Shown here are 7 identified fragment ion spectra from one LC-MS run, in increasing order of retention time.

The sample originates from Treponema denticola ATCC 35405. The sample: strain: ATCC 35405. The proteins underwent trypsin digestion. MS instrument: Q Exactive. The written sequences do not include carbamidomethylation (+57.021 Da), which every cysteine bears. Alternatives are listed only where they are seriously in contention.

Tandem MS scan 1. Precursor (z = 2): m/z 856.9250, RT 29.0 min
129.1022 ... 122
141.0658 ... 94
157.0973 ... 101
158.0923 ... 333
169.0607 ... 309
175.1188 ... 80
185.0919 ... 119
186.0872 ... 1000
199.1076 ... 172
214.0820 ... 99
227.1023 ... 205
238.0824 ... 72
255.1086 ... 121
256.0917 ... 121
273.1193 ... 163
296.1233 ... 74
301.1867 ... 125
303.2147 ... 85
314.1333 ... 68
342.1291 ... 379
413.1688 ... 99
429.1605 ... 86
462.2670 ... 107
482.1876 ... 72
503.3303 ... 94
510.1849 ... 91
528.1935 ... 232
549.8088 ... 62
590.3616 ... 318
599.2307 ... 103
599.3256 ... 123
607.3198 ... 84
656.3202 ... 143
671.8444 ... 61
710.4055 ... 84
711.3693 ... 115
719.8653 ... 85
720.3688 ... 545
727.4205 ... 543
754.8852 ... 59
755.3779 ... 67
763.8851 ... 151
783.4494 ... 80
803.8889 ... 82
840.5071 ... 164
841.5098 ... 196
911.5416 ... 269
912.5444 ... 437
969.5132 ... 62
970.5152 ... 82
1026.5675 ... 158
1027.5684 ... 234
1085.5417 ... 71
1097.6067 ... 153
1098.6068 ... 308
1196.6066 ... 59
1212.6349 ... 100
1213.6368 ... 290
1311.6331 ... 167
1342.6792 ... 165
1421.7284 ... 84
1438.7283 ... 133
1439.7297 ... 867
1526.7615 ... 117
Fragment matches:
303.21  y2
503.33  y4
590.36  y5
727.42  y6
840.51  y7
911.54  y8
1026.57  y9
1097.61  y10
1212.63  y11
1438.73  y13
719.87  y13^2
186.09  b2
273.12  b3
129.10  y1-H2O
169.06  b2-NH3
255.11  b3-H2O
256.09  b3-NH3
482.19  b5-NH3
158.09  a2
296.12  internal-SPE-H2O
314.13  internal-SPE
342.13  internal-PED
413.17  internal-PEDA
429.16  internal-SPED
528.19  internal-PEDAD
599.23  internal-PEDADA
720.37  y13^2 iso1
841.51  y7 iso1
912.54  y8 iso1
1027.57  y9 iso1
1098.61  y10 iso1
1213.64  y11 iso1
1439.73  y13 iso1
Likeliest peptide: NASPEDADAIHSSIRK isolated at M+2 (almost certain)
Elemental formula: C70H115N23O27
Bonds covered: 11 of 15
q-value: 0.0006
Protein: Triosephosphate isomerase (tpiA, Q73NB9)

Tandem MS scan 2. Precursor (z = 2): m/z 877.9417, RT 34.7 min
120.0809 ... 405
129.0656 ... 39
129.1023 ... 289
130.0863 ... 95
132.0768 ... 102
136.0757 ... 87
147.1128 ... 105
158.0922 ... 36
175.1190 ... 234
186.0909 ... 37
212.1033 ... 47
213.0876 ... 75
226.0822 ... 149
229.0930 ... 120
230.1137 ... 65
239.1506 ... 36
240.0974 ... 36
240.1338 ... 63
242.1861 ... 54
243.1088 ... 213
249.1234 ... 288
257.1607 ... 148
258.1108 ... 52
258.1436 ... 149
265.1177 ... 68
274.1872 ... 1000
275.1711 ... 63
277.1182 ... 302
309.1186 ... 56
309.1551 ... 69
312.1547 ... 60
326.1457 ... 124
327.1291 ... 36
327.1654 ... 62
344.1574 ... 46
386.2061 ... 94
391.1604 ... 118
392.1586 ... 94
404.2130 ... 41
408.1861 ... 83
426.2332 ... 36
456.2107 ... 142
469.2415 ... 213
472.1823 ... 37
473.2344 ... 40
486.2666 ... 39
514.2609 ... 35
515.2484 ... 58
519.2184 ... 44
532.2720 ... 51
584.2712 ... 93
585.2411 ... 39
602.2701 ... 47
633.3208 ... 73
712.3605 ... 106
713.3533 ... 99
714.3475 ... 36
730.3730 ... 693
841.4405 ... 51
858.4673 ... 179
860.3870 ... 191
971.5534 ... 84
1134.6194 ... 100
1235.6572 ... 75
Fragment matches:
147.11  y1
275.17  y2
404.21  y3
532.27  y4
633.32  y5
730.37  y6
858.47  y7
971.55  y8
1134.62  y9
1235.66  y10
277.12  b2
391.16  b3
519.22  b4
129.10  y1-H2O
130.09  y1-NH3
257.16  y2-H2O
258.14  y2-NH3
386.21  y3-H2O
514.26  y4-H2O
515.25  y4-NH3
712.36  y6-H2O
841.44  y7-NH3
249.12  a2
212.10  internal-QT-H2O
230.11  internal-QT
240.10  internal-QE-H2O
242.19  internal-LK
243.11  internal-NQ
258.11  internal-QE
265.12  internal-TY
309.16  internal-PTQ-H2O
326.15  internal-NQT-H2O
327.17  internal-PTQ
344.16  internal-NQT
456.21  internal-PTQE
584.27  internal-PTQEQ
120.08  F immonium
136.08  Y immonium
Likeliest peptide: FENQTYLKPTQEQK isolated at M+1 (almost certain)
Elemental formula: C78H120N20O26
Bonds covered: 12 of 13
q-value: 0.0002
Protein: Glutamate--tRNA ligase (gltX, Q73R87)

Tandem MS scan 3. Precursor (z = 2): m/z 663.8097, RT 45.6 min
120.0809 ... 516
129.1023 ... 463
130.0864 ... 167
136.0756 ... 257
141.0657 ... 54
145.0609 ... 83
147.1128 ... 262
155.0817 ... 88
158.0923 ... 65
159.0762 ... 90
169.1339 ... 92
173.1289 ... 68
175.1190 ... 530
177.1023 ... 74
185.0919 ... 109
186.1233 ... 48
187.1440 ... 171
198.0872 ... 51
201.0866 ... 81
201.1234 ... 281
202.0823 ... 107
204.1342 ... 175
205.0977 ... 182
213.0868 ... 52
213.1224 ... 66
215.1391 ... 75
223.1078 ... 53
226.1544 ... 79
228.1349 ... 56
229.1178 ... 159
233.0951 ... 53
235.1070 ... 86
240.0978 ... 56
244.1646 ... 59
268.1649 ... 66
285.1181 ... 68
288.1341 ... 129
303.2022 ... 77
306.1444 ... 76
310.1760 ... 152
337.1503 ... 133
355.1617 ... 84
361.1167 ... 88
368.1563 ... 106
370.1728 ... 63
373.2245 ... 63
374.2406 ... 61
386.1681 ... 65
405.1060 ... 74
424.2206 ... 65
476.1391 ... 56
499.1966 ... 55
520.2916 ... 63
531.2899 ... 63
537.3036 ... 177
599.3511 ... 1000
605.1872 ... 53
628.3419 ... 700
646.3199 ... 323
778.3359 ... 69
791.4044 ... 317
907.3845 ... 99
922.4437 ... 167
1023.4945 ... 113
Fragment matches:
147.11  y1
204.13  y2
303.20  y3
374.24  y4
778.34  y7
907.38  y8
205.10  b2
306.14  b3
129.10  y1-H2O
130.09  y1-NH3
186.12  y2-H2O
288.13  b3-H2O
177.10  a2
120.08  F immonium
Likeliest peptide: FGTIEDCEAVGK isolated at M+1 (almost certain)
Elemental formula: C56H88N14O21S
Bonds covered: 8 of 11
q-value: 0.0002
Protein: Glycine cleavage system P protein, subunit 1 (gcvP1, Q73M84)

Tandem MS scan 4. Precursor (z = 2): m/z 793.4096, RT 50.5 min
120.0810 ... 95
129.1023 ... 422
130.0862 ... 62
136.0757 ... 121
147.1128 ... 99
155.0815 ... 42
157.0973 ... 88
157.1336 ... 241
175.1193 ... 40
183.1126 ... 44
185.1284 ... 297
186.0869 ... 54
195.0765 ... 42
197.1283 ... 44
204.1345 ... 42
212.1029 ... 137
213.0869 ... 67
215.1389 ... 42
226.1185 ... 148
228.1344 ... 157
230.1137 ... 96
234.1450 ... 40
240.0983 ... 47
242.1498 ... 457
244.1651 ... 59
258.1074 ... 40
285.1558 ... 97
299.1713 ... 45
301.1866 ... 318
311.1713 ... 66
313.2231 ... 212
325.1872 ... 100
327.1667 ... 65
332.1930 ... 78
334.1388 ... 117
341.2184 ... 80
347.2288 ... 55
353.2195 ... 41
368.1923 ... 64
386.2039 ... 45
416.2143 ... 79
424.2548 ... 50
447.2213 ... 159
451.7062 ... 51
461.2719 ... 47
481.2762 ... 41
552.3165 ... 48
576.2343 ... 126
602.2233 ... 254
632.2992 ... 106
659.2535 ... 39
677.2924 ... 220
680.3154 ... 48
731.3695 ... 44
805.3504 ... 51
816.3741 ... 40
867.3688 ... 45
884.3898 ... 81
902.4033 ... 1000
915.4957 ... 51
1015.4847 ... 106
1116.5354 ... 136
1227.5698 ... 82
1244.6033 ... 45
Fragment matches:
147.11  y1
204.13  y2
332.19  y4
447.22  y5
632.30  y7
731.37  y8
915.50  y10
228.13  b2
299.17  b3
129.10  y1-H2O
130.09  y1-NH3
Likeliest peptide: INAGESVALVGQN[+0.9840]GAGK (highly likely)
Elemental formula: C66H112N20O25
Bonds covered: 9 of 16
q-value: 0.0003
Protein: ABC transporter, ATP-binding protein, HlyB family (TDE_0185, Q73RA6)

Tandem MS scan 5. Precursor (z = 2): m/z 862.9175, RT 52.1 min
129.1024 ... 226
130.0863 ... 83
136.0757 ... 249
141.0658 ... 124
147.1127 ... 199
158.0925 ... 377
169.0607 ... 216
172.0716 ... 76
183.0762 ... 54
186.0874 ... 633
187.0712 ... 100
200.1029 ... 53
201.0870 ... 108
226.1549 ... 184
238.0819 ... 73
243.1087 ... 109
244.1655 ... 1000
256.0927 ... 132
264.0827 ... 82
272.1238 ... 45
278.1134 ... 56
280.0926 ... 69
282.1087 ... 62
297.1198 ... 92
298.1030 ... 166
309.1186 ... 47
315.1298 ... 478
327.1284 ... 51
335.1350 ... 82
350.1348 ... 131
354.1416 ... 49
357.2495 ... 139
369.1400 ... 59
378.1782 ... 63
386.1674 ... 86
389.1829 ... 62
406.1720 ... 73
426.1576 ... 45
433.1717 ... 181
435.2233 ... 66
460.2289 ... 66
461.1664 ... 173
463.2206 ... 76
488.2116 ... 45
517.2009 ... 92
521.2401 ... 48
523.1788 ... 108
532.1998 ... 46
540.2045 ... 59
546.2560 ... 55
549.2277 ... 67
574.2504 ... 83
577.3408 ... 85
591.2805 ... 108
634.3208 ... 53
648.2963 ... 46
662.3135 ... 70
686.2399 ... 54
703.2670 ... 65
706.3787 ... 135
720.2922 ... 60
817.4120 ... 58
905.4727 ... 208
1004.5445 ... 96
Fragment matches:
147.11  y1
244.17  y2
357.25  y3
706.38  y6
905.47  y8
1004.54  y9
186.09  b2
315.13  b3
386.17  b4
720.29  b7
129.10  y1-H2O
130.09  y1-NH3
226.15  y2-H2O
817.41  y7-NH3
169.06  b2-NH3
297.12  b3-H2O
298.10  b3-NH3
369.14  b4-NH3
426.16  b5-NH3
540.20  b6-NH3
703.27  b7-NH3
158.09  a2
172.07  internal-GN
183.08  internal-AE-H2O
187.07  internal-EG
200.10  internal-AQ
201.09  internal-AE
243.11  internal-AGN
272.12  internal-AEA
278.11  internal-NY
335.14  internal-GNY
350.13  internal-EGY
406.17  internal-AGNY
463.22  internal-EGYI
136.08  Y immonium
Likeliest peptide: NAEAGNYVAQEGYIPK isolated at M+1 (almost certain)
Elemental formula: C76H114N20O26
Bonds covered: 9 of 15
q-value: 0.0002
Protein: peptidylprolyl isomerase (TDE_1658, Q73M52)

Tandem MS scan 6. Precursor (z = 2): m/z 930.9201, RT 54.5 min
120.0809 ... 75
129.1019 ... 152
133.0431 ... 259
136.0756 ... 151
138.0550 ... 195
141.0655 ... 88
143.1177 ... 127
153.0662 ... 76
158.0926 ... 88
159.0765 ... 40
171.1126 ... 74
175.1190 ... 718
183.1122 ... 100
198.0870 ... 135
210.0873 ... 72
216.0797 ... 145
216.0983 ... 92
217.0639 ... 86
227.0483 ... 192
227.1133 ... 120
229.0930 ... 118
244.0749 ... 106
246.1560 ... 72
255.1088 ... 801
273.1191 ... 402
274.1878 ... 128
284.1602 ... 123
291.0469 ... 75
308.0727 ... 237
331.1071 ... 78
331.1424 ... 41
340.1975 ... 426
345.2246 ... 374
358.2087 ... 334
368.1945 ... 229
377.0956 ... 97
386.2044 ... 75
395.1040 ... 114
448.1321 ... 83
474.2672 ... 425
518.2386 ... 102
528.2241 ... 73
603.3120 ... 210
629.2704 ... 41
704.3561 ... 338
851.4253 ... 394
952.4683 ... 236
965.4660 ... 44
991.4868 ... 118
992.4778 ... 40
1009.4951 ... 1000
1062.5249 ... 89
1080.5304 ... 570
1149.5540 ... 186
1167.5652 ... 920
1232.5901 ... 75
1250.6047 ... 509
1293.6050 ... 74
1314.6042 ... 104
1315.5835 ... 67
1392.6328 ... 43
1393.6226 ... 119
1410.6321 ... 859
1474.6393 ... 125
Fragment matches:
175.12  y1
274.19  y2
345.22  y3
474.27  y4
603.31  y5
704.36  y6
851.43  y7
952.47  y8
1009.50  y9
1080.53  y10
1167.57  y11
1314.60  y12
1474.64  y13
216.10  b3
273.12  b4
386.20  b5
158.09  y1-NH3
991.49  y9-H2O
992.48  y9-NH3
1062.52  y10-H2O
1149.55  y11-H2O
1250.60  y12-CH4SO
1410.63  y13-CH4SO
198.09  b3-H2O
255.11  b4-H2O
368.19  b5-H2O
528.22  b6-H2O
629.27  b7-CH4SO
358.21  a5
141.07  internal-GT-H2O
143.12  internal-GI-CO
159.08  internal-GT
171.11  internal-GI
308.07  internal-CM[+15.9949]
331.14  internal-GIC
377.10  internal-CM[+15.9949]S-H2O
395.10  internal-CM[+15.9949]S
120.08  F immonium
133.04  C(cam) immonium
Likeliest peptide: GGTGICM[+15.9949]SAGTFTEEAVR isolated at M+1 (almost certain)
Elemental formula: C75H122N22O29S2
Bonds covered: 15 of 17
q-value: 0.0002
Protein: TPR domain protein (TDE_2672, Q73JA3)

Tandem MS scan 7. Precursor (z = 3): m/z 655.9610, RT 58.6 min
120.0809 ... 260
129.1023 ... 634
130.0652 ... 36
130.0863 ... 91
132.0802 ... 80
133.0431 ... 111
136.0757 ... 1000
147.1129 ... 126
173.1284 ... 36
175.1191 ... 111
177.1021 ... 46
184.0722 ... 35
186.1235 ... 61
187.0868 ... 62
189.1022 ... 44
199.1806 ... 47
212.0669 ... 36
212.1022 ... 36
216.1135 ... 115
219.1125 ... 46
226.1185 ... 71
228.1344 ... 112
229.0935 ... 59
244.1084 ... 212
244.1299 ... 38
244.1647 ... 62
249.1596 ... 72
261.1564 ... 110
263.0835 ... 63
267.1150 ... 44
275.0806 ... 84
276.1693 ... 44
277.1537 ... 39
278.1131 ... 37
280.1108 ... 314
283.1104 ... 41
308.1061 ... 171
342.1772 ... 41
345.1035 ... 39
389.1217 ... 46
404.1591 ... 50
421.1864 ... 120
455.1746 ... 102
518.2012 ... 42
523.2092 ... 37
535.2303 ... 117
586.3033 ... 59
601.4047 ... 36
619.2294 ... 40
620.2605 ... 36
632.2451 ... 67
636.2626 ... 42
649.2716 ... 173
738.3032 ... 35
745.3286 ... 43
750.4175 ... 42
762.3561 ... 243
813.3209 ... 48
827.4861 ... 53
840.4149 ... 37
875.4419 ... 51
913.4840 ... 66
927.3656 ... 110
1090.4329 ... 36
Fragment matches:
147.11  y1
261.16  y2
421.19  y3
535.23  y4
649.27  y5
762.36  y6
875.44  y7
308.11  b2
455.17  b3
813.32  b6
927.37  b7
1090.43  b8
129.10  y1-H2O
130.09  y1-NH3
244.13  y2-NH3
404.16  y3-NH3
518.20  y4-NH3
632.25  y5-NH3
745.33  y6-NH3
133.04  a1
280.11  a2
228.13  internal-LN
229.09  internal-NN
249.16  internal-YI-CO
275.08  internal-NC
276.17  internal-FK
277.15  internal-YI
278.11  internal-NY
342.18  internal-LNN
345.10  internal-DDN
389.12  internal-NNC
120.08  F immonium
136.08  Y immonium
Likeliest peptide: CFFKDDNYILNNCNK isolated at M+1 (almost certain)
Elemental formula: C85H125N23O27S2
Bonds covered: 11 of 14
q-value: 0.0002
Protein: Proline iminopeptidase (pip, Q73J01)